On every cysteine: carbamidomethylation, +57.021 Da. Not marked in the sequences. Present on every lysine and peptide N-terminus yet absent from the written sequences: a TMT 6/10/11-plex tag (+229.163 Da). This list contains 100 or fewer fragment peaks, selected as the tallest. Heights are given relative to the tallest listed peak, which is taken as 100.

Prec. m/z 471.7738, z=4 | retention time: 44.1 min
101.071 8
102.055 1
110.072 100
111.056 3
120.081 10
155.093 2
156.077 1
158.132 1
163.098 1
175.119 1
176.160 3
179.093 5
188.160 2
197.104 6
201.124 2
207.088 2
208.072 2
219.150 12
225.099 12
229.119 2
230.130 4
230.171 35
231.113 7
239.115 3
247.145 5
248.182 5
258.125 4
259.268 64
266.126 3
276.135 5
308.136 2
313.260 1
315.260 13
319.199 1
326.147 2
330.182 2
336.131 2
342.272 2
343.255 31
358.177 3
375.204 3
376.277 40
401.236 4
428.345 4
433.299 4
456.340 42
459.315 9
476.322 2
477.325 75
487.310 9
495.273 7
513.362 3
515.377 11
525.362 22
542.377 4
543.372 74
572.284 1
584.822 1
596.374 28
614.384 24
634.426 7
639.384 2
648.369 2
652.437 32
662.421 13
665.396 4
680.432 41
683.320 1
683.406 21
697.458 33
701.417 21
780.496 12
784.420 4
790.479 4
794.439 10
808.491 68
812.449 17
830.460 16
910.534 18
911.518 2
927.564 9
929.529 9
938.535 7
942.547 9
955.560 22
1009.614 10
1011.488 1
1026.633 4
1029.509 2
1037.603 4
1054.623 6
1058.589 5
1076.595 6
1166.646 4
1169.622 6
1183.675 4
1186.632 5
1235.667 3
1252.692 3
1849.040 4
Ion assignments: y1 (376.277), y2 (477.325), y3 (614.384), y4 (701.417), y5 (830.460), y6 (929.529), y7 (1076.595), b1 (343.255), b2 (456.340), b3 (543.372), b4 (680.432), b5 (808.491), b6 (955.560), b7 (1054.623), b8 (1183.675), y2-H2O (459.315), y3-H2O (596.374), y4-H2O (683.406), y5-H2O (812.449), y6-H2O (911.518), y7-H2O (1058.589), b3-H2O (525.362), b4-H2O (662.421), b5-H2O (790.479), b6-NH3 (938.535), b7-NH3 (1037.603), b8-NH3 (1166.646), b9-H2O (1252.692), a1 (315.260), a2 (428.345), a3 (515.377), a4 (652.437), a5 (780.496), a6 (927.564), a7 (1026.633), prec^2 (942.547), internal SH-CO (197.104), internal LS (201.124), internal SH-H2O (207.088), internal FV-CO (219.150), internal SH (225.099), internal VE (229.119), internal HT (239.115), internal FV (247.145), internal HQ (266.126), internal QF (276.135), internal SHT-H2O (308.136), internal SHT (326.147), internal QFV (375.204), immonium Q (101.071), immonium E (102.055), immonium H (110.072), immonium F (120.081), tag ion (230.171)
Peptide matches: {"ILSHQFVESHTK": "near certain"}
Modified residues: only the fixed ones
Monoisotopic mass: 1883.0671 Da
Backbone bonds with an ion: 11 of 11
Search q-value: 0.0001
Protein: Uncharacterized protein YpeP (ypeP, P54164)
Protein positions: 205-216
Organism: Bacillus subtilis
Precursor neutral mass: 1883.066 Da

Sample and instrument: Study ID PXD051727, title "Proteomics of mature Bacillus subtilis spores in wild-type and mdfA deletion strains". Sample organism: Bacillus subtilis PY79. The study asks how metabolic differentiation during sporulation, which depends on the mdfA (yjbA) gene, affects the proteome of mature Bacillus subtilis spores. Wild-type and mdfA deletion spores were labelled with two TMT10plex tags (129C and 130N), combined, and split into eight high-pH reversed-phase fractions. Recorded for this sample: strain: PY79; material: mature spores; extract: high pH reversed-phase peptide fraction; fraction: 6. The peptides come from proteins digested with trypsin. MS used: Orbitrap Fusion.